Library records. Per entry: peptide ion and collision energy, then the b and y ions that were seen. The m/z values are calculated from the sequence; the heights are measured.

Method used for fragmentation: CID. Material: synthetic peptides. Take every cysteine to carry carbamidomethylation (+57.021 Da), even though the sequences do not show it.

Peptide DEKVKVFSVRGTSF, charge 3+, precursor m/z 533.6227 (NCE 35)
166.086;190 = y1
245.077;95 = b2
253.118;143 = y2
284.148;71 = y5(2+)
350.205;95 = b6(2+)
373.172;48 = b3
411.187;24 = y4
423.740;119 = b7(2+)
450.732;214 = y8(2+)
467.256;48 = b8(2+)
472.240;238 = b4
500.267;71 = y9(2+)
564.314;167 = y10(2+)
567.289;143 = y5
594.840;95 = b10(2+)
600.335;143 = b5
613.848;523 = y11(2+)
623.351;24 = b11(2+)
666.357;190 = y6
673.875;190 = b12(2+)
677.896;595 = y12(2+)
699.404;190 = b6
717.391;999 = b13(2+)
742.417;48 = y13(2+)
753.389;619 = y7
900.457;309 = y8
999.526;71 = y9

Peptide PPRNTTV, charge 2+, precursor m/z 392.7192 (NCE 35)
118.086;50 = y1
195.113;20 = b2
219.134;90 = y2
233.132;40 = b4(2+)
283.656;130 = b5(2+)
320.182;410 = y3
334.180;879 = b6(2+)
344.193;250 = y6(2+)
351.214;40 = b3
465.257;50 = b4
566.305;110 = b5
590.326;90 = y5
667.352;230 = b6
687.378;999 = y6

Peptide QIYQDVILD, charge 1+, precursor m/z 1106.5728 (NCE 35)
405.213;10 = b3
702.367;20 = y6
747.367;280 = b6
860.451;999 = b7
973.535;939 = b8

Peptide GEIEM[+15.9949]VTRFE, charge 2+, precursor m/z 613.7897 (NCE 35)
295.129;450 = y2
300.155;30 = b3
399.694;10 = y6(2+)
429.198;20 = b4
451.230;240 = y3
464.216;40 = y7(2+)
466.729;280 = b8(2+)
520.758;180 = y8(2+)
540.263;300 = b9(2+)
552.278;250 = y4
576.233;90 = b5
585.279;60 = y9(2+)
651.346;80 = y5
675.302;100 = b6
776.349;160 = b7
798.381;100 = y6
927.424;90 = y7
932.451;999 = b8
1040.508;20 = y8
1079.519;160 = b9

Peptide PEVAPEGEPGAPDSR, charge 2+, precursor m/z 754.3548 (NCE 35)
227.103;60 = b2
262.151;110 = y2
326.171;110 = b3
397.208;200 = b4
474.231;140 = y4
494.261;20 = b5
545.268;20 = y5
556.254;80 = y11(2+)
591.773;70 = y12(2+)
602.289;20 = y6
623.304;60 = b6
641.307;40 = y13(2+)
680.325;30 = b7
699.342;529 = y7
705.828;30 = y14(2+)
809.368;270 = b8
828.385;40 = y8
885.406;110 = y9
906.420;10 = b9
963.442;10 = b10
1014.449;40 = y10
1034.479;150 = b11
1111.501;999 = y11
1182.539;170 = y12
1246.559;140 = b13
1281.607;80 = y13

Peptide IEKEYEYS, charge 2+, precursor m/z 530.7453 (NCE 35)
243.134;380 = b2
250.639;50 = b4(2+)
269.113;430 = y2
371.229;50 = b3
396.692;40 = b6(2+)
398.156;80 = y3
478.224;999 = b7(2+)
500.271;110 = b4
561.219;50 = y4
663.335;200 = b5
690.262;40 = y5
792.377;699 = b6
818.357;899 = y6
947.399;160 = y7
955.441;370 = b7

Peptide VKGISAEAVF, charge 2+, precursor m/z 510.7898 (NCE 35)
166.086;240 = y1
228.171;30 = b2
265.155;80 = y2
336.192;20 = y3
378.716;80 = b8(2+)
398.276;140 = b4
428.250;250 = b9(2+)
465.234;50 = y4
485.308;50 = b5
536.271;10 = y5
556.345;70 = b6
623.304;80 = y6
685.388;120 = b7
756.425;340 = b8
793.409;100 = y8
855.493;999 = b9

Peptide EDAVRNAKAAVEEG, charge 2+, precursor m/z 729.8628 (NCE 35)
245.077;20 = b2
316.114;200 = b3
334.124;60 = y3
352.185;10 = y7(2+)
415.182;20 = b4
433.193;60 = y4
478.251;60 = b9(2+)
504.230;120 = y5
513.770;40 = b10(2+)
522.775;20 = y10(2+)
563.304;110 = b11(2+)
571.283;120 = b5
572.309;40 = y11(2+)
575.267;40 = y6
607.828;999 = y12(2+)
627.826;360 = b12(2+)
665.341;200 = y13(2+)
685.326;120 = b6
692.347;490 = b13(2+)
703.362;150 = y7
756.363;270 = b7
774.399;70 = y8
884.458;579 = b8
888.442;50 = y9
955.496;250 = b9
1026.533;340 = b10
1044.543;50 = y10
1125.601;350 = b11
1143.612;20 = y11
1254.644;10 = b12

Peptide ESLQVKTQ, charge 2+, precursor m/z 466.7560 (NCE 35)
147.076;30 = y1
217.082;20 = b2
248.124;110 = y2
302.177;70 = y5(2+)
330.166;30 = b3
358.719;170 = y6(2+)
376.219;999 = y3
402.235;10 = y7(2+)
458.225;220 = b4
475.287;450 = y4
557.293;70 = b5
603.346;160 = y5
685.388;20 = b6
716.430;50 = y6
786.436;40 = b7

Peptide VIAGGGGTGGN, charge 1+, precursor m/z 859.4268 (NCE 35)
284.197;20 = b3
348.151;50 = y4
398.240;20 = b5
405.173;90 = y5
455.261;50 = b6
462.194;90 = y6
512.283;80 = b7
519.216;200 = y7
613.330;140 = b8
647.274;90 = y9
670.352;170 = b9
727.373;999 = b10

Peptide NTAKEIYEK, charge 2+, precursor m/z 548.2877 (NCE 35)
216.098;285 = b2
276.155;95 = y2
287.135;95 = b3
405.224;48 = y6(2+)
439.219;333 = y3
440.742;380 = y7(2+)
475.235;95 = b8(2+)
491.266;714 = y8(2+)
552.303;48 = y4
657.357;190 = b6
681.345;714 = y5
809.440;619 = y6
820.420;190 = b7
880.477;999 = y7
949.463;333 = b8

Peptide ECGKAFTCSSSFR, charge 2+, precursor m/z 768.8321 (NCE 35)
290.081;54 = b2
322.187;54 = y2
347.102;54 = b3
397.679;54 = b7(2+)
409.219;107 = y3
422.685;54 = y7(2+)
475.197;36 = b4
477.694;18 = b8(2+)
496.251;71 = y4
531.737;18 = y9(2+)
546.234;71 = b5
564.726;71 = b10(2+)
583.283;178 = y5
595.785;125 = y10(2+)
608.242;71 = b11(2+)
624.296;268 = y11(2+)
693.302;303 = b6
704.311;785 = y12(2+)
743.314;375 = y6
794.350;18 = b7
844.362;624 = y7
991.430;963 = y8
1041.413;36 = b9
1062.467;999 = y9
1128.445;36 = b10
1190.562;18 = y10
1247.584;196 = y11
1407.614;36 = y12

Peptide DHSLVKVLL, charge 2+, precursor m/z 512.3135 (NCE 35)
227.108;10 = b4(2+)
245.186;220 = y2
253.093;110 = b2
276.642;20 = b5(2+)
286.213;10 = y5(2+)
340.125;90 = b3
344.254;30 = y3
390.224;80 = b7(2+)
446.766;999 = b8(2+)
453.209;90 = b4
454.800;340 = y8(2+)
472.349;190 = y4
552.278;240 = b5
571.418;260 = y5
680.373;90 = b6
684.502;190 = y6
771.534;589 = y7
779.441;240 = b7
892.525;170 = b8

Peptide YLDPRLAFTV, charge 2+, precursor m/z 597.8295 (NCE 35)
219.134;160 = y2
277.155;370 = b2
366.202;100 = y3
392.182;519 = b3
402.242;10 = y7(2+)
459.756;30 = y8(2+)
489.234;40 = b4
516.298;70 = y9(2+)
539.290;929 = b9(2+)
550.324;20 = y5
645.336;30 = b5
706.425;10 = y6
758.420;60 = b6
803.477;999 = y7
829.457;290 = b7
918.504;979 = y8
976.525;440 = b8
1031.588;30 = y9
1077.573;100 = b9